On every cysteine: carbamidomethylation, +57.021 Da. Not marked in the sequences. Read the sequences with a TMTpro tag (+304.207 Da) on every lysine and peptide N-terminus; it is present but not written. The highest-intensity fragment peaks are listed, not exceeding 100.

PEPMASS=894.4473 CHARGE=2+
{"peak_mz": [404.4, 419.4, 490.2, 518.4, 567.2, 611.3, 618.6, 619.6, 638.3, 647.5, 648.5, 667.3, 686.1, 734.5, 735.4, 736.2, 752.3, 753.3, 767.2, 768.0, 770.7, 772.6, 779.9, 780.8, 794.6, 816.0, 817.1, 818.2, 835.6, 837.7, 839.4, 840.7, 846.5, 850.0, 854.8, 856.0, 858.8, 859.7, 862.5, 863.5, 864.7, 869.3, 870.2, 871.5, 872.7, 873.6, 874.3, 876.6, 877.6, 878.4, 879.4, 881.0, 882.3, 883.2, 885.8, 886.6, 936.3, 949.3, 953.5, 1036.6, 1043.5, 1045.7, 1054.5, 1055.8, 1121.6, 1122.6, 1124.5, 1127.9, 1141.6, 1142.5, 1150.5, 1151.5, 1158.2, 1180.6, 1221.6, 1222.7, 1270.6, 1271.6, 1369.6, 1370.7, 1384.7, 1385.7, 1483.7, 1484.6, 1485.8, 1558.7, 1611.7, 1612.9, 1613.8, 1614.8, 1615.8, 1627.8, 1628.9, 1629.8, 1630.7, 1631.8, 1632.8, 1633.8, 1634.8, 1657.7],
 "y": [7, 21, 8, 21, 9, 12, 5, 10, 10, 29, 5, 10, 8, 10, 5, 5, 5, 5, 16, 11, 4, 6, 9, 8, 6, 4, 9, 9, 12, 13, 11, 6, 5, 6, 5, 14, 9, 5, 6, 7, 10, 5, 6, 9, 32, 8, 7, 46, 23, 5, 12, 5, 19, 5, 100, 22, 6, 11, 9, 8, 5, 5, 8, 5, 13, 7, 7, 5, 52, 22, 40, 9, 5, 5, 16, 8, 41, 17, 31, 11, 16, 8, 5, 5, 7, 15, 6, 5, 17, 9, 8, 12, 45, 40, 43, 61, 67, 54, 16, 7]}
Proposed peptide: NVESTNSNAYTQR
ID confidence: almost certain, 99%
PTMs: only the fixed ones
Error: +1.7 ppm
Cleavages seen: 12 of 12
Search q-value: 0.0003
Residues the ladder does not order: none
Annotated peaks:
| m/z | ion |
|---|---|
| 404.4 | y(3) |
| 567.2 | y(4) |
| 638.3 | y(5) |
| 839.4 | y(7) |
| 953.5 | y(8) |
| 1054.5 | y(9) |
| 1141.6 | y(10) |
| 1270.6 | y(11) |
| 1369.6 | y(12) |
| 419.4 | b(1) |
| 518.4 | b(2) |
| 647.5 | b(3) |
| 734.5 | b(4) |
| 835.6 | b(5) |
| 1036.6 | b(7) |
| 1150.5 | b(8) |
| 1221.6 | b(9) |
| 1384.7 | b(10) |
| 1485.8 | b(11) |
| 1613.8 | b(12) |
| 1124.5 | y(10)-NH3 |
| 885.8 | parent-H2O²⁺ |
| 648.5 | b(3) iso1 |
| 1142.5 | y(10) iso1 |
| 1151.5 | b(8) iso1 |
| 1222.7 | b(9) iso1 |
| 1271.6 | y(11) iso1 |
| 1370.7 | y(12) iso1 |
| 1385.7 | b(10) iso1 |
| 1614.8 | b(12) iso1 |

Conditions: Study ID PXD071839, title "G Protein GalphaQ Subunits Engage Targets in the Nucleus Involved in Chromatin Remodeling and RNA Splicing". Sample from Homo sapiens. Recorded for this sample: strain: HEK293A; material: cells; extract: streptavidin pulldown of biotinylated proteins; multiplexed conditions: Galphaq(Q209L)-TurboID, Galphaq(wild type)-TurboID, TurboID-CaaX control. The enzyme used for digestion was trypsin. Fragmentation: CID; instrument: Orbitrap Fusion. MS2 resolution: low (0.5 m/z tolerance).